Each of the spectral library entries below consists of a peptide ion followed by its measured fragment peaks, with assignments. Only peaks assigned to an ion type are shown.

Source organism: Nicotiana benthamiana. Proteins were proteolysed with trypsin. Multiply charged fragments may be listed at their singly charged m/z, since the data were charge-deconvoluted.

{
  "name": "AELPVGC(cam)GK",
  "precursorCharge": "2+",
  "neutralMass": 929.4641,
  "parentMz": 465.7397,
  "ms2": [[102.055,14,"imm E"],[129.102,48,"y1-H2O"],[130.086,9,"y1-NH3"],[147.113,25,"y1"],[173.092,21,"a2"],[201.087,49,"b2"],[204.134,9,"y2"],[421.186,16,"y4"],[520.254,9,"y5"],[617.307,100,"y6"],[730.390,22,"y7"]]
}
ID confidence: 99%